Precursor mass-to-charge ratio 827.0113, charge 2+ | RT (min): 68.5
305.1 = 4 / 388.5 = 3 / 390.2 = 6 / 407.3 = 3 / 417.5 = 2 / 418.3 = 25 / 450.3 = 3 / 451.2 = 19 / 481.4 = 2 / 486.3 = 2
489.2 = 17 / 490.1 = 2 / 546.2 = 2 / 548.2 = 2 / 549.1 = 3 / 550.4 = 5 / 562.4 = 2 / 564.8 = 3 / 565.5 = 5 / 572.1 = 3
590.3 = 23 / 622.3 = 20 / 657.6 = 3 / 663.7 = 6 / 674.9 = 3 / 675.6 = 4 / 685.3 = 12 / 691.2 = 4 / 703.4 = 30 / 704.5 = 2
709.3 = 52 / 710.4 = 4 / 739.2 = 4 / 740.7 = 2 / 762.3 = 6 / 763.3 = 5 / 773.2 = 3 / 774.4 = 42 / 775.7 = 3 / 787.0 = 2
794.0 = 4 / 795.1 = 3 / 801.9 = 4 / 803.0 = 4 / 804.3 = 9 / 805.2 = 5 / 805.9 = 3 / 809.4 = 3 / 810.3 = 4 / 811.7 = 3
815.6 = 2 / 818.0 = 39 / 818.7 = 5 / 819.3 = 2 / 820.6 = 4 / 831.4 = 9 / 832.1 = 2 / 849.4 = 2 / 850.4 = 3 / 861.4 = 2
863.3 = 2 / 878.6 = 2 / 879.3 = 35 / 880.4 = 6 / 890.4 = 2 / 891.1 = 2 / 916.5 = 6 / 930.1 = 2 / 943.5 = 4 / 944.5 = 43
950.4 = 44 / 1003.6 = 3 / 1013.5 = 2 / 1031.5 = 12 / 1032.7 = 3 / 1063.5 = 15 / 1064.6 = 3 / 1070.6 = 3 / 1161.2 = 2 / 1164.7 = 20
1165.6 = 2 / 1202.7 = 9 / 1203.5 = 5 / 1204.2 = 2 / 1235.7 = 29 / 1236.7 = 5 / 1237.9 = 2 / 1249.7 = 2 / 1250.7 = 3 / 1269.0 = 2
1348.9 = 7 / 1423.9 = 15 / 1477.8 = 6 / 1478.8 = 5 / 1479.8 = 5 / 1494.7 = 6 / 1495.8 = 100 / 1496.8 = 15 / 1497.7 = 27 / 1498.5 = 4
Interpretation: (tmtpro)-LATIAGISGNK(tmtpro) (99%)
Mods: a TMTpro tag on the N-terminus and a TMTpro tag on K11; Mass error: -2.3 ppm; Matched intensity: 61%; Bond coverage: 9 of 10; Protein: Unconventional myosin-XVIIIa (MYO18A, Q92614); Protein's organism: Homo sapiens; Precursor neutral mass: 1652.008 Da
Labelled peaks: 451.2 is y1, 622.3 is y3, 709.3 is y4, 879.3 is y6, 950.4 is y7, 1063.5 is y8, 1164.7 is y9, 1235.7 is y10, 418.3 is b1, 489.2 is b2, 590.3 is b3, 703.4 is b4, 774.4 is b5, 831.4 is b6, 944.5 is b7, 1031.5 is b8, 1202.7 is b10, 548.2 is y2-NH3, 691.2 is y4-H2O, 861.4 is y6-H2O, 685.3 is b4-H2O, 1013.5 is b8-H2O, 1070.6 is b9-H2O, 390.2 is a1, 562.4 is a3, 916.5 is a7, 818.0 is parent-H2O++, 490.1 is b2 isotope, 704.5 is b4 isotope, 710.4 is y4 isotope, 880.4 is y6 isotope, 1032.7 is b8 isotope, 1064.6 is y8 isotope, 1165.6 is y9 isotope, 1203.5 is b10 isotope, 1236.7 is y10 isotope

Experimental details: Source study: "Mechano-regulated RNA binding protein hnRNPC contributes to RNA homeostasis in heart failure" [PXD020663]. This one is from Homo sapiens. The enzyme used for digestion was trypsin. Acquired on Orbitrap Fusion Lumos with CID. Fragment masses are of low resolution, good to about 0.5 m/z.